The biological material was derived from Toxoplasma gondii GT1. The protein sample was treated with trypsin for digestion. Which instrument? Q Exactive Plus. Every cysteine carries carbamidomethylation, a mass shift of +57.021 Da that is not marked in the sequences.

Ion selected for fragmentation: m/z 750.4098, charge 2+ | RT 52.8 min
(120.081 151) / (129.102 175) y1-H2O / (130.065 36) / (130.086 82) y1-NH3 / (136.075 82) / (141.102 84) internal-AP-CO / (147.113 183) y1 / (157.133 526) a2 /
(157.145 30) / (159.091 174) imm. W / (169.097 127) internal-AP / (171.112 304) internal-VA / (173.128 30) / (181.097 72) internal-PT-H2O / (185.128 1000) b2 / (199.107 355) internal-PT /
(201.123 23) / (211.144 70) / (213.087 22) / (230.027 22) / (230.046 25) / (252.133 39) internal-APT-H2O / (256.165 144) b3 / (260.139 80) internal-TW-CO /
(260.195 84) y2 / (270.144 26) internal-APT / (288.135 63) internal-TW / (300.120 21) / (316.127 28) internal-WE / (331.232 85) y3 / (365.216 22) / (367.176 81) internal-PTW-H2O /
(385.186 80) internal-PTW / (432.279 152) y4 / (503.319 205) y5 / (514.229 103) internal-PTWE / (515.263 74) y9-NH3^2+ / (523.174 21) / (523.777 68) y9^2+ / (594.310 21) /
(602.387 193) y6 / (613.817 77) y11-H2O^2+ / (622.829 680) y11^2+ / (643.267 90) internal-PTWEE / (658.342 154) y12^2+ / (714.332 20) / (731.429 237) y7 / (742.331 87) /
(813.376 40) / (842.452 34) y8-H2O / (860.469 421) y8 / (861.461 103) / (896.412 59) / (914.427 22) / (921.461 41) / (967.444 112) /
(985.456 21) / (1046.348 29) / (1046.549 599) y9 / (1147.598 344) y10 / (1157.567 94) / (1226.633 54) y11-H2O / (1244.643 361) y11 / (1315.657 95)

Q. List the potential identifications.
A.
1. ALAPTWEEVATALK, probability 0.99

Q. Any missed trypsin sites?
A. No.

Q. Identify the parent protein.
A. protein disulfide-isomerase (TGGT1_249270, S7V0F2), residues 324 to 337.

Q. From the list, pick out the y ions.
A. y1, y2, y3, y4, y5, y6, y7, y8, y9, y10, y11 and y12.